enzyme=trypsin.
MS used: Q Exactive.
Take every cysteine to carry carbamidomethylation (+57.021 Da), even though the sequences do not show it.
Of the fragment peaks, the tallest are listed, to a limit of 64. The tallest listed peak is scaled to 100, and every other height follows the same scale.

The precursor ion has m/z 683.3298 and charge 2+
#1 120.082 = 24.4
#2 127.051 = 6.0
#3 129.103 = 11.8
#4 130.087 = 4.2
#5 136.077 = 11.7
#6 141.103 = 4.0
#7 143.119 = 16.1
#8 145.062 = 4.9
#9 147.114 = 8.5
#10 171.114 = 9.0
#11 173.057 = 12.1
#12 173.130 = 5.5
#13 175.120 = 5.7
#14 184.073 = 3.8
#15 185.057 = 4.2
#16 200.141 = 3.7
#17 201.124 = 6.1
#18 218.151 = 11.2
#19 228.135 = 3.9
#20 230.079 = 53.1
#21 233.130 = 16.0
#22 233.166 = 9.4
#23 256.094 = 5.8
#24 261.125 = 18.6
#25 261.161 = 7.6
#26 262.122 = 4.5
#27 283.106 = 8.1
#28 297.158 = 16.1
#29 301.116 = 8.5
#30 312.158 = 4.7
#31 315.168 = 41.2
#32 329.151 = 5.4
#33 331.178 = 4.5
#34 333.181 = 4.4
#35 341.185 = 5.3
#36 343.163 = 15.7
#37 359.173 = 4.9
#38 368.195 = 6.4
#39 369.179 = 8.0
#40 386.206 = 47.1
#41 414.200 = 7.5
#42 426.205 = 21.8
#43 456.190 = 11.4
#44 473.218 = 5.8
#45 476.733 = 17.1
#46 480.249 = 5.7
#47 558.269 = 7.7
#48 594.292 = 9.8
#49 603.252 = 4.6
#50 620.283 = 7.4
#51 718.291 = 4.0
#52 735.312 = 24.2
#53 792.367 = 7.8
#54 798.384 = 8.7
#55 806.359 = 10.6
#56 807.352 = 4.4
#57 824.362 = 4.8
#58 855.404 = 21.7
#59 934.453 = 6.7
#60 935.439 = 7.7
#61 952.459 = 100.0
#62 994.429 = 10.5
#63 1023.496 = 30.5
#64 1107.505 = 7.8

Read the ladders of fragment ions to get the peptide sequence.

The neutral mass calculated from the precursor m/z 683.3298 and charge 2+ is 1364.645 Da.

y ions read from the C-terminal end; the starting point is water plus a proton (19.018):
y1 147.114: +128.096 = K
y2 218.151: +71.037 = A
y3 333.181: +115.030 = D
y4 480.249: +147.068 = F
y5 594.292: +114.043 = N
y7 798.384: +204.092 = a mass that would fit F + G
y8 855.404: +57.020 = G
y9 952.459: +97.055 = P
y10 1023.496: +71.037 = A
From the last y ion up to MH+: 342.16 = an unresolved gap

b ladder (N-terminus first), start = proton (1.007):
b2 173.057: +172.050 = a mass that would fit D + G
b3 230.079: +57.022 = G
b4 343.163: +113.084 = L/I
b5 414.200: +71.037 = A

Together the steps give <gap 172.050>GLAPG<gap 204.092>NFDAK, with each open stretch written as its mass. L = Leu or Ile.

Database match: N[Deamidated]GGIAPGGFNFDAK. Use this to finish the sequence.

172.050 Da is N[Deamidated]G, whose residues add up to 172.048.
204.092 Da is GF, whose residues add up to 204.090.
Calculated mass 1364.636 Da; observed 1364.645 Da.

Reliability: 98%
Labelled peaks:
mz,ion
147.114,y1
218.151,y2
333.181,y3
480.249,y4
594.292,y5
798.384,y7
855.404,y8
952.459,y9
476.733,y9 2+
1023.496,y10
173.057,b2
230.079,b3
343.163,b4
414.200,b5
129.103,y1-H2O
130.087,y1-NH3
200.141,y2-H2O
201.124,y2-NH3
315.168,y3-H2O
934.453,y9-H2O
935.439,y9-NH3
145.062,a2
386.206,a5
143.119,internal GI-CO
171.114,internal GI
228.135,internal GGI
262.122,internal FN
359.173,internal PGGF
473.218,internal PGGFN
620.283,internal PGGFNF
120.082,immonium F